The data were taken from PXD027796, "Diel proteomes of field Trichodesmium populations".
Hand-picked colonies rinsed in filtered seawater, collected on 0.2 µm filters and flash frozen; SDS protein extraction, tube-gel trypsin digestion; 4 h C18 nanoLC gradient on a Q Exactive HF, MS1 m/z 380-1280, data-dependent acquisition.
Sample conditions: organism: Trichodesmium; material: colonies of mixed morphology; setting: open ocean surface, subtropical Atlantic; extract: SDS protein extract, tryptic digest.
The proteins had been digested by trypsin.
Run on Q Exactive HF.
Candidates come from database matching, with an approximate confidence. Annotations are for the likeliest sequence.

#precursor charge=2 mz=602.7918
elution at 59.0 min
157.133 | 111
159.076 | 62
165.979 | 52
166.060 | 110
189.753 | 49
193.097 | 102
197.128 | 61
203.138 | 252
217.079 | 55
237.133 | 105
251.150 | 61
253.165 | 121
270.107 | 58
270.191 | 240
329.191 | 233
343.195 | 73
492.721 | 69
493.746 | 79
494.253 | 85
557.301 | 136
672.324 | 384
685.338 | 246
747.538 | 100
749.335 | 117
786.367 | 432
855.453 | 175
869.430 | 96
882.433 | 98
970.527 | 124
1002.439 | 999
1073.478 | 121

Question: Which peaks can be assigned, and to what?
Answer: y2 +AI (203.138); b2 +IR (270.191); b5 +TGE (557.301); b6 +D (672.324); b7 +N (786.367); b9 +TD (1002.439); b10 +A (1073.478); b2-NH3 (253.165); b9-H2O 2+ (492.721); internal TG (159.076); internal TD (217.079)

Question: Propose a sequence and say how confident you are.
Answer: IRTGEDNTDAI
Match probability: 99%
Other candidates: none found

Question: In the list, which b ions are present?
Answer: b2, b5, b6, b7, b9 and b10.

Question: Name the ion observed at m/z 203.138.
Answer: What appears at m/z 203.138 is y2, namely the last 2 residues (AI), charge 1+.